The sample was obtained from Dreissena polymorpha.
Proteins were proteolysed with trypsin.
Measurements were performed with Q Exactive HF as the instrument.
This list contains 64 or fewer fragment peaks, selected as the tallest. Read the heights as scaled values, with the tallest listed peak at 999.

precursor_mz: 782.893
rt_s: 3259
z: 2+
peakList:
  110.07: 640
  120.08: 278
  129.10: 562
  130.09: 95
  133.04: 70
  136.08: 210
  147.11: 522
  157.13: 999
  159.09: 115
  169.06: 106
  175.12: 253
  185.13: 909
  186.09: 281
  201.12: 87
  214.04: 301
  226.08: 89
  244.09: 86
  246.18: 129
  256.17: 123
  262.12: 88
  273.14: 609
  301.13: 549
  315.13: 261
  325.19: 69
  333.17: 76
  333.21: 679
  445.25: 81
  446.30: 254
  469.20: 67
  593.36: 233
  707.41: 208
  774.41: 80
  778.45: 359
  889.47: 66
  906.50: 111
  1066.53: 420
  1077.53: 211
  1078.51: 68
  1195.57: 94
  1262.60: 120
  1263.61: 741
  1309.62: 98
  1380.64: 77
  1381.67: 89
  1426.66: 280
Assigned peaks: {"147.11": "y1+", "246.18": "y2+", "333.21": "y3+", "446.30": "y4+", "593.36": "y5+", "707.41": "y6+", "778.45": "y7+", "906.50": "y8+", "1066.53": "y9+", "1195.57": "y10+", "1309.62": "y11+", "185.13": "b2+", "256.17": "b3+", "129.10": "y1-H2O+", "130.09": "y1-NH3+", "889.47": "y8-NH3+", "157.13": "a2+", "186.09": "internal-AN", "201.12": "internal-IS", "226.08": "internal-NE-H2O", "244.09": "internal-NE", "262.12": "internal-NF", "315.13": "internal-ANE", "120.08": "F immonium", "133.04": "C(cam) immonium"}
Proposed peptides:
- AIANEC(cam)QANFISVK | 99%
Modifications: carbamidomethylation on C6 | Chemical formula: C67H109N19O22S | Intensity explained: 60% | Source protein: ATPase AAA-type core domain-containing protein (DPMN_084470, A0A9D3YDV8) | Organism: Dreissena polymorpha | Precursor neutral mass: 1563.771 Da | Residues the ladder does not order: A1-I2